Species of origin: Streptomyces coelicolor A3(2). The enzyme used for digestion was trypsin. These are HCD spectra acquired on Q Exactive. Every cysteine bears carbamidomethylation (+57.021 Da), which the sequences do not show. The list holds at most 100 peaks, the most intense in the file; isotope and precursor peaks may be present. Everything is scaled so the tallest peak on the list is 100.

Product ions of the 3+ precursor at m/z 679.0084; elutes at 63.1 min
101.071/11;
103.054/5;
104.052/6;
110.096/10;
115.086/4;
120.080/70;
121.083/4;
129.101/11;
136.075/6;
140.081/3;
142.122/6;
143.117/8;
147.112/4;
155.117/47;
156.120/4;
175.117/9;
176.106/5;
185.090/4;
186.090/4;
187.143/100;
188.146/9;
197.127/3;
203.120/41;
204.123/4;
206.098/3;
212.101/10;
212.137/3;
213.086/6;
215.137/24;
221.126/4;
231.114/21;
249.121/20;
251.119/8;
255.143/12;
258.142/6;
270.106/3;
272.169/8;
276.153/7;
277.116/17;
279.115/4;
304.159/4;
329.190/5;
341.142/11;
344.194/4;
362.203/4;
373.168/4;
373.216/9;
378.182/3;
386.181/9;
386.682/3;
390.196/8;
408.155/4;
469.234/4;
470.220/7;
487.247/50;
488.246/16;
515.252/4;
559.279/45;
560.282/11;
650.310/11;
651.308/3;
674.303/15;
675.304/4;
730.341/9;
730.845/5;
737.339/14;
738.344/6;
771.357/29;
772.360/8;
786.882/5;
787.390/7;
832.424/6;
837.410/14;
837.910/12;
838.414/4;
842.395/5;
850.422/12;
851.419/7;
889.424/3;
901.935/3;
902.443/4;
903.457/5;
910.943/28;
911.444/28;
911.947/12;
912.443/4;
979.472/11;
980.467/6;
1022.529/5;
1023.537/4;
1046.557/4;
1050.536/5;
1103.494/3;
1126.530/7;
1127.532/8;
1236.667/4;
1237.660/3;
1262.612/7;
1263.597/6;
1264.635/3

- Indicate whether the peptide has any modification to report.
  No modification to report.

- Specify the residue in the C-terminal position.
  The residue is arginine (R).

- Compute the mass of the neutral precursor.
  2034.003 Da, i.e. (m/z − 1.00728) × 3.

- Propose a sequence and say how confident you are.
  {"TLFTIAREGGFAPDGETPR": "99%"}

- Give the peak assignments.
  imm. F = 120.080, imm. F 13C = 121.083, y1 = 175.117, internal PD-CO = 185.090, a2 = 187.143, a2 13C = 188.146, b2-H2O = 197.127, internal PD = 213.086, b2 = 215.137, internal FT-CO = 221.126, internal FT = 249.121, y2-NH3 = 255.143, internal PDG = 270.106, y2 = 272.169, internal APDG = 341.142, b3-H2O = 344.194, b3 = 362.203, y3 = 373.216, y7(2+) = 386.181, y7(2+) 13C = 386.682, y5 = 559.279, y5 13C = 560.282, y6 = 674.303, y6 13C = 675.304, y14(2+) = 730.341, y14(2+) 13C = 730.845, y7 = 771.357, y7 13C = 772.360, y15(2+) = 786.882, y15(2+) 13C = 787.390, y16(2+) = 837.410, y16(2+) 13C = 837.910, y16(2+) 13C2 = 838.414, y8 = 842.395, y17-H2O(2+) = 901.935, y17-H2O(2+) 13C = 902.443, y17(2+) = 910.943, y17(2+) 13C = 911.444, y17(2+) 13C2 = 911.947, y17(2+) 13C3 = 912.443, b10 = 1046.557, y11 = 1103.494
Another precursor seems to contribute: VMFELSYPNEK, charge 2, m/z 678.82; its peaks: y1 = 147.112, b2 = 231.114, y2 = 276.153, b3 = 378.182, y3 = 390.196, y4 = 487.247, y5 = 650.310, y6 = 737.339, y7 = 850.422, y9 = 1126.530